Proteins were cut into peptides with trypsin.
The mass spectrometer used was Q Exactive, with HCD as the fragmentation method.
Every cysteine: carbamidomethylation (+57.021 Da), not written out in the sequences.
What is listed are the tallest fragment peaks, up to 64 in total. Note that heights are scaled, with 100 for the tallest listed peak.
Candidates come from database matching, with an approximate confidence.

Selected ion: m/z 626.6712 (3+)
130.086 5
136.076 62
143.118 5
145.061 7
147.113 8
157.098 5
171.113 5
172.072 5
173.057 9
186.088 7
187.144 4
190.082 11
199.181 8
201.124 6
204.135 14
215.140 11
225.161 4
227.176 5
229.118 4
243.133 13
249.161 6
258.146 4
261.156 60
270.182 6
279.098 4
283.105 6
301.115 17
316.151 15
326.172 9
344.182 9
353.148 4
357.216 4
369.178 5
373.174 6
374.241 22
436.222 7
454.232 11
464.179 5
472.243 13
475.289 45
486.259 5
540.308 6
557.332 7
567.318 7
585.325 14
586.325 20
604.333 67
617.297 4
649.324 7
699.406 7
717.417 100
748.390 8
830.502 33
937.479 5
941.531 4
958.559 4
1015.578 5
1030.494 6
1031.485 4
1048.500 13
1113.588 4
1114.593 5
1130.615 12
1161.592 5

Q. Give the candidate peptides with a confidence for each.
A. VGLSDLYN(deam)GQILETIGGK
Confidence in the match: high

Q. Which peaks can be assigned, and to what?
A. 147.113 y1, 204.135 y2, 261.156 y3, 374.241 y4, 475.289 y5, 604.333 y6, 717.417 y7, 830.502 y8, 958.559 y9, 1015.578 y10, 1130.615 y11, 157.098 b2, 270.182 b3, 357.216 b4, 472.243 b5, 585.325 b6, 748.390 b7, 1048.500 b10, 1161.592 b11, 130.086 y1-NH3, 586.325 y6-H2O, 699.406 y7-H2O, 941.531 y9-NH3, 1113.588 y11-NH3, 454.232 b5-H2O, 567.318 b6-H2O, 1030.494 b10-H2O, 557.332 a6, 143.118 internal-GL-CO, 145.061 internal-N(deam)G-CO, 171.113 internal-GL, 173.057 internal-N(deam)G, 186.088 internal-GQ, 187.144 internal-TI-CO, 199.181 internal-IL-CO, 201.124 internal-LS, 215.140 internal-TI, 227.176 internal-IL, 229.118 internal-DL, 243.133 internal-LE, 258.146 internal-GLS, 279.098 internal-YN(deam), 301.115 internal-N(deam)GQ, 316.151 internal-LSD, 326.172 internal-LET-H2O, 344.182 internal-LET, 373.174 internal-GLSD, 464.179 internal-YN(deam)GQ, 136.076 imm(Y), 1114.593 y11-NH3 M+1

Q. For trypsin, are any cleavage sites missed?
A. None were missed.